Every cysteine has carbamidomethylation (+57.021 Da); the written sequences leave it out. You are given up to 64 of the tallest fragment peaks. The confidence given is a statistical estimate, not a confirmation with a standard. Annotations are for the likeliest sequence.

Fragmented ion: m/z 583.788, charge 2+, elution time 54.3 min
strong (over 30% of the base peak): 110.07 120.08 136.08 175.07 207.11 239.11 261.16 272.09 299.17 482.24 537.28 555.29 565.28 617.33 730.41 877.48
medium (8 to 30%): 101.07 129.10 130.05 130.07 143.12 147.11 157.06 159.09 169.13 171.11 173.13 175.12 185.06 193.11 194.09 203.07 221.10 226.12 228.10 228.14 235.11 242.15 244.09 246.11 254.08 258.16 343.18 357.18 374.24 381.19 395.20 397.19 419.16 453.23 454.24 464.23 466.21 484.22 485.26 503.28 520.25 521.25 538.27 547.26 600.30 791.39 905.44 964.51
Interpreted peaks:
y1 147.11
y2 261.16
y3 374.24
y4 503.28
y5 617.33
y6 730.41
y7 877.48
y8 964.51
b2 203.07
y1-H2O 129.10
y5-NH3 600.30
b2-H2O 185.06
b3-H2O 272.09
b4-H2O 419.16
a2 175.07
int. LNE 357.18
Imm-F 120.08
Likeliest peptide: DSSFLNELNK [high, 99%]
Elemental formula: C50H79N13O19; Intensity explained: 34%; Bonds covered: 8 of 9; Source protein: Complement component C8 alpha chain isoform X1 (C8A, A0A6J2BC92); Location: 275-284

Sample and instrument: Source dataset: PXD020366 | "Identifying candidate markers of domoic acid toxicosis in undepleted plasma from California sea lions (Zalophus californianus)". Sample organism: Zalophus californianus. The enzyme used for digestion was trypsin. The peptides were measured on Orbitrap Fusion Lumos.